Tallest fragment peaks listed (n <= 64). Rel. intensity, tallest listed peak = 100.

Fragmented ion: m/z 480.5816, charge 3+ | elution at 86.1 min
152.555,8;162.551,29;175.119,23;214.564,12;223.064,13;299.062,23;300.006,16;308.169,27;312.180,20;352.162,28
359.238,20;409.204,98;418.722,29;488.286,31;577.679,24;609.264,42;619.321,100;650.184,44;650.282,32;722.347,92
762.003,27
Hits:
  VDHGAEIVMEALR [99%]
Modified residues: none; Molecular formula: C61H102N18O20S; Calculated mass: 1438.7238 Da; Cleavages seen: 7 of 12; Precursor neutral mass: 1438.723 Da; Stretches of unproven order: V1-H3, G4-E6, A11-L12
Ions assigned: y1 (175.119), y3 (359.238), y4 (488.286), y5 (619.321), b3 (352.162), b6 (609.264), b7 (722.347)

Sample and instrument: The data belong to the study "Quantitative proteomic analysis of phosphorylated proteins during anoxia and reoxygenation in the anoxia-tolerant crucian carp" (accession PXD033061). Biological source: Carassius carassius. Experimental condition: material: brain; extract: phosphopeptides (TiO2 enrichment). Digested with trypsin. Recorded on Q Exactive.